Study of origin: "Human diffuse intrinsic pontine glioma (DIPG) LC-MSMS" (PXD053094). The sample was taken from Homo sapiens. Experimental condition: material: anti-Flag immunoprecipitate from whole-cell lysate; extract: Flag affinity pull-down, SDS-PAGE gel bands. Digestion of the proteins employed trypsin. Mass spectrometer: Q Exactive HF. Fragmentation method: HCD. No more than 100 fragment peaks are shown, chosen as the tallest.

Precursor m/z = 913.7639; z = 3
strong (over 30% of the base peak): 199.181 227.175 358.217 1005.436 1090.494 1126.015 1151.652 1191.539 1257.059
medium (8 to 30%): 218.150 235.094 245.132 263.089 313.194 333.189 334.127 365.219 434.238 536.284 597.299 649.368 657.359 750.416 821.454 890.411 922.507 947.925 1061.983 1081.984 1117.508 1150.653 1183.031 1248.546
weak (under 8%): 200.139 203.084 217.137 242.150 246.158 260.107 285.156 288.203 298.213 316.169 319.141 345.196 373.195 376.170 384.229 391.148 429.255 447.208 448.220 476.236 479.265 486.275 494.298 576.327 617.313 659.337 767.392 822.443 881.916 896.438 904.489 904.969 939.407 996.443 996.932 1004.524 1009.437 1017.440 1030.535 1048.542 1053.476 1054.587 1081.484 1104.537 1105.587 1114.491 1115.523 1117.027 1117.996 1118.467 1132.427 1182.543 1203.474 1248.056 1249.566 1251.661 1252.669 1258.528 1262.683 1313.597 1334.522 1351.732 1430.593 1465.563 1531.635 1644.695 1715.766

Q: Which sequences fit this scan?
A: {"LLMM(ox)AGIDDCYTSARGCTATLGNFAK": "98%"}

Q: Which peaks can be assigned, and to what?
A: y2 218.150, y3 365.219, y4 479.265, y5 536.284, y6 649.368, y7 750.416, y8 821.454, y9 922.507, y23++ 1191.539, y24++ 1257.059, y25++ 1313.597, b2 227.175, b3 358.217, b13 1430.593, y2-H2O 200.139, y9-H2O 904.489, y24-H2O++ 1248.056, y24-NH3++ 1248.546, a2 199.181, int(AGI) 242.150, int(LGN) 285.156, int(GNF) 319.141

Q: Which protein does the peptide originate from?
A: Small ribosomal subunit protein uS5 (RPS2, P15880), residues 213 to 238.